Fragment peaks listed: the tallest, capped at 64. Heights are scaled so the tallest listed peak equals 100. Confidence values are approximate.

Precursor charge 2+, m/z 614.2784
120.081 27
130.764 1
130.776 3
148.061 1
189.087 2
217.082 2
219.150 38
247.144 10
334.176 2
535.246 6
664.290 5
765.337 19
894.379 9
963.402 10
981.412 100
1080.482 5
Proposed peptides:
1. FVSETESRGSE - very strong, 99%
Modified residues: none
Calculated monoisotopic mass: 1226.5415 Da
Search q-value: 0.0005
Protein match: Fibrinogen alpha chain (FGA, P02671)
Protein positions: 540-550
Neutral mass: 1226.542 Da
Marked peaks: 120.081 F immonium, 148.061 y1, 217.082 y2-H2O, 219.150 a2, 247.144 b2, 334.176 b3, 535.246 y5, 664.290 y6, 765.337 y7, 894.379 y8, 963.402 y9-H2O, 981.412 y9

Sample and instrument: Sample from Homo sapiens. Conditions of this sample: material: ovarian tumor tissue; clinical group: high-grade serous ovarian carcinoma; extract: MHC class I immunoprecipitated peptides (W6/32). Take into account that no protease digestion was applied to these peptides. Instrument of acquisition: Q Exactive HF.